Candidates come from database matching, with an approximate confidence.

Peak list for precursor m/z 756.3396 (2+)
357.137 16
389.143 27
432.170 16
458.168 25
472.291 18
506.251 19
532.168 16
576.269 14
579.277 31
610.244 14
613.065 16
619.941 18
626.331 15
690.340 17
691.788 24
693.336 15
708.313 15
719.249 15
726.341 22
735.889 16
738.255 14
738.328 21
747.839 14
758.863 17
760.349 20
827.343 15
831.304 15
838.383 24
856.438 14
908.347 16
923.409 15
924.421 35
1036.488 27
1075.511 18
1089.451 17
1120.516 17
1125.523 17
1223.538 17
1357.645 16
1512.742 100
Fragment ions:
923.409: y9
1036.488: y10 +L
389.143: b3 +C[Carbamidomethyl]DL
458.168: b4-H2O
Hits:
- C[Carbamidomethyl]DLSLSGGE[Carbamidomethyl]SSSQK [0.30]

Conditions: Organism of origin: Mus musculus. Sample details: material: sperm; genotype: wild type; extract: urea lysate, trypsin digest. The sample was digested using trypsin. Instrument | timsTOF Pro.